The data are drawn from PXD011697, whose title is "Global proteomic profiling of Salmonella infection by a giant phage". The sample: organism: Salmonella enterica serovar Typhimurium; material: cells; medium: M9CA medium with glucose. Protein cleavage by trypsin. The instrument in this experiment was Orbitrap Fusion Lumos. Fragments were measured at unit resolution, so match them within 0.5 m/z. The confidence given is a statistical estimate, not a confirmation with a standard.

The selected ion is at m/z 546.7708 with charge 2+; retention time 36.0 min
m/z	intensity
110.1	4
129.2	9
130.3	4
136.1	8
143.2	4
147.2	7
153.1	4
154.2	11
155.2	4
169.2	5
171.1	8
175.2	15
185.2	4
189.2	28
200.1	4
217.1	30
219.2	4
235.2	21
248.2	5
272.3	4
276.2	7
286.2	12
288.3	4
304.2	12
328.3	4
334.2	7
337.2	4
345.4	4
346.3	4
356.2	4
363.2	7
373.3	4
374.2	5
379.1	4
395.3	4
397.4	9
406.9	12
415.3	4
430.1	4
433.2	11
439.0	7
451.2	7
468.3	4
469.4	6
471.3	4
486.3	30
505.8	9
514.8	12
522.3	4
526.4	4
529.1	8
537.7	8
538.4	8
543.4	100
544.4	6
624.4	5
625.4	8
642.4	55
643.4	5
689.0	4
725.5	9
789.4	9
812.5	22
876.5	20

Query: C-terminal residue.
Arginine, written R.

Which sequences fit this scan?
SESM(+15.99)VGPLTR, probability 0.99

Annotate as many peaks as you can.
* 175.2 = y1
* 486.3 = y4
* 543.4 = y5
* 642.4 = y6
* 789.4 = y7
* 395.3 = y7++
* 876.5 = y8
* 217.1 = b2
* 304.2 = b3
* 451.2 = b4
* 468.3 = y4-H2O
* 469.4 = y4-NH3
* 526.4 = y5-NH3
* 624.4 = y6-H2O
* 625.4 = y6-NH3
* 286.2 = b3-H2O
* 433.2 = b4-H2O
* 189.2 = a2
* 544.4 = y5 13C
* 643.4 = y6 13C